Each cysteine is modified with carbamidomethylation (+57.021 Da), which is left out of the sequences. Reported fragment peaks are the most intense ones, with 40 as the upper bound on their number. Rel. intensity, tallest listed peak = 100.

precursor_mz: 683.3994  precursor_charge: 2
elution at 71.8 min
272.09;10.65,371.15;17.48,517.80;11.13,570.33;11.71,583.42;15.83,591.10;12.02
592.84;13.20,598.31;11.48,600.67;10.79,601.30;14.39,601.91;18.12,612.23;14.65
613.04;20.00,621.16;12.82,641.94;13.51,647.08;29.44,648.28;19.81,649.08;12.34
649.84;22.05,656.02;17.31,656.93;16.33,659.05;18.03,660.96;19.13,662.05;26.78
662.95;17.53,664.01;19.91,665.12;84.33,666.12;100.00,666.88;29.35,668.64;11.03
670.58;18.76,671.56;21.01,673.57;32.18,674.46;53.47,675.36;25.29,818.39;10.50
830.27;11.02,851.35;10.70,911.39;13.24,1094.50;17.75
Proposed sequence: MILDNLPVVVPR
Conf.: long shot, 25%
Precursor neutral mass: 1364.784 Da
Peak assignments: 272.09 (y2); 371.15 (y3); 570.33 (b5-NH3); 666.12 (y6); 674.46 (precursor-H2O^2); 1094.50 (b10)

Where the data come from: The digesting enzyme was trypsin. Fragmented using CID. The fragment scans are low resolution (about ±0.5 m/z).